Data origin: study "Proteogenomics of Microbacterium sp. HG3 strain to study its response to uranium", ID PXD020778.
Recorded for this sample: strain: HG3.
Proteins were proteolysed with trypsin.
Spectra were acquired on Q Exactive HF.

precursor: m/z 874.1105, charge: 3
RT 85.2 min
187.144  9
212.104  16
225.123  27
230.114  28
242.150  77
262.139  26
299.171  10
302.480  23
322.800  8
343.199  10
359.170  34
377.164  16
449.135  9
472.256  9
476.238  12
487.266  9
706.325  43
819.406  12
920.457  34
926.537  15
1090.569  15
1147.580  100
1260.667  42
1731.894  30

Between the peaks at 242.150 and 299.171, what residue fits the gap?
Taking the difference yields 57.021, in agreement with glycine (G), residue mass 57.021.

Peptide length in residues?
24 amino acid residues.

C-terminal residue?
K (lysine).

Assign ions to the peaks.
262.14 [y2], 377.16 [y3], 476.24 [y4], 706.33 [y6], 819.41 [y7], 920.46 [y8], 1090.57 [y10], 1147.58 [y11], 1260.67 [y12], 1731.89 [y16], 242.15 [b2], 299.17 [b3], 225.12 [b2-NH3], 212.10 [internal PN], 359.17 [internal PNF], 449.14 [internal GM[+15.9949]ED], 472.26 [internal PNFL], 487.27 [internal KPNF]

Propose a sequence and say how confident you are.
IQGM[+15.9949]EDAKPNFLLGGLTITEVDDK
Conf.: 99%

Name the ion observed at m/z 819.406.
That's y7 at m/z 819.406, in other words the last 7 residues (ITEVDDK), charge 1+.

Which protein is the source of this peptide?
ABC transporter substrate-binding protein (PWF71_17355, A0AAJ5VB64, Microbacterium maritypicum), residues 127 to 150 (not unique: other genes encoding it, 2).

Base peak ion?
The peak at m/z 1147.580 is y11: the last 11 residues (GGLTITEVDDK), charge 1+.